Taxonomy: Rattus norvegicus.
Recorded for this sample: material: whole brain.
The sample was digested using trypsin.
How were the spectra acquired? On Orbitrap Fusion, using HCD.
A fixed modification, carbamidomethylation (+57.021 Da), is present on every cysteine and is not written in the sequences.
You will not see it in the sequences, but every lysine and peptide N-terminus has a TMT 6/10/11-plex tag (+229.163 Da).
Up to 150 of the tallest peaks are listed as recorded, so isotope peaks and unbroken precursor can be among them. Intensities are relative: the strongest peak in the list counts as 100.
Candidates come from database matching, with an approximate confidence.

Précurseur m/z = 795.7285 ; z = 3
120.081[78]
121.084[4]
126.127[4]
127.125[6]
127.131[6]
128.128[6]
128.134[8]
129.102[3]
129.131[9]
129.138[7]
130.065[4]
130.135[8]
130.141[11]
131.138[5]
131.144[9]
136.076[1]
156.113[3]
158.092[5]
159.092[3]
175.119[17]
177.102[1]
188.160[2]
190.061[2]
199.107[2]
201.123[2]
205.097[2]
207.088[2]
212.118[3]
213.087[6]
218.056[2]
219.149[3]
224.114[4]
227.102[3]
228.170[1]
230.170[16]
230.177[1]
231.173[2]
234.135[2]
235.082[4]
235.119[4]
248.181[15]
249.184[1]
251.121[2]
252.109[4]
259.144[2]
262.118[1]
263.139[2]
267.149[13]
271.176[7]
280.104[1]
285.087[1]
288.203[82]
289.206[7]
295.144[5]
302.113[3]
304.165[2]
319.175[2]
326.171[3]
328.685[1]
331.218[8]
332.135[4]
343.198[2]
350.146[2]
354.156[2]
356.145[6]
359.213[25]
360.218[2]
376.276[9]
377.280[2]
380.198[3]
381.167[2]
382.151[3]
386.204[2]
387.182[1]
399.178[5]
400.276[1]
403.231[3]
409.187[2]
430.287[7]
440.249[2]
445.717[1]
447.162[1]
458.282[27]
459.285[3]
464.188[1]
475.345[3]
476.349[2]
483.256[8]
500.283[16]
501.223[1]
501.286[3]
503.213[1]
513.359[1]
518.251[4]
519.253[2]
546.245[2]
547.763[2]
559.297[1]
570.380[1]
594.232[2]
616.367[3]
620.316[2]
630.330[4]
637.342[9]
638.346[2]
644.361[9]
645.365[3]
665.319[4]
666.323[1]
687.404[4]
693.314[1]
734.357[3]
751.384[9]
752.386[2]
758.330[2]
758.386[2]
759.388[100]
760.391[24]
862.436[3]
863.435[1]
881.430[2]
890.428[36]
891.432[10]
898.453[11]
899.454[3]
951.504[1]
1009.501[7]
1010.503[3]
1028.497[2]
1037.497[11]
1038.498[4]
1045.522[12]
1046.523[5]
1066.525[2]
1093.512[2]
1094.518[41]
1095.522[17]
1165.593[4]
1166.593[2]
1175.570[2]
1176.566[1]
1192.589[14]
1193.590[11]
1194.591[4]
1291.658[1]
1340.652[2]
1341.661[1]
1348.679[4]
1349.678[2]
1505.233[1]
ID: EVWDMFGVFFFNHPDLR
Conf.: confident
Not ruled out: none
Error: +0.9 ppm | Share of listed intensity explained: 84% | Bonds covered: 16 of 16 | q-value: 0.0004 | Measured neutral mass: 2384.164 Da
Matched peaks: 175.12: y1 +R, 288.20: y2 +L, 403.23: y3 +D, 500.28: y4 +P, 637.34: y5 +H, 319.18: y5^2+, 751.38: y6 +N, 898.45: y7 +F, 1045.52: y8 +F, 1192.59: y9 +F, 1291.66: y10 +V, 1348.68: y11 +G, 359.21: b1 +E, 458.28: b2 +V, 644.36: b3 +W, 759.39: b4 +D, 890.43: b5 +M, 1037.50: b6 +F, 1094.52: b7 +G, 1340.65: b9 +VF, 158.09: y1-NH3, 271.18: y2-NH3, 386.20: y3-NH3, 483.26: y4-NH3, 620.32: y5-NH3, 734.36: y6-NH3, 881.43: y7-NH3, 1028.50: y8-NH3, 1175.57: b8-H2O, 331.22: a1, 430.29: a2, 616.37: a3, 862.44: a5, 1009.50: a6, 1066.53: a7, 177.10: int FG-CO, 205.10: int FG, 213.09: int PD, 224.11: int NH-CO, 235.12: int HP, 252.11: int NH, 262.12: int FN, 267.15: int FF-CO, 295.14: int FF, 302.11: int WD, 304.17: int FGV, 326.17: int PDL, 350.15: int HPD, 399.18: int FNH, 409.19: int FFN, 464.19: int NHPD, 546.25: int FFNH, 120.08: immonium F, 159.09: immonium W, 230.17: tag ion, 126.13: reporter, 127.13: reporter, 127.13: reporter, 128.13: reporter, 128.13: reporter, 129.13: reporter, 129.14: reporter, 130.14: reporter, 130.14: reporter, 131.14: reporter, 131.14: reporter, 121.08: immonium F iso1, 231.17: tag ion iso1, 289.21: y2 iso1, 360.22: b1 iso1, 459.29: b2 iso1, 501.29: y4 iso1, 638.35: y5 iso1, 645.37: b3 iso1, 752.39: y6 iso1, 760.39: b4 iso1, 863.44: a5 iso1, 891.43: b5 iso1, 899.45: y7 iso1, 1010.50: a6 iso1, 1038.50: b6 iso1, 1046.52: y8 iso1, 1095.52: b7 iso1, 1176.57: b8-H2O iso1, 1193.59: y9 iso1, 1194.59: y9 iso2, 1341.66: b9 iso1, 1349.68: y11 iso1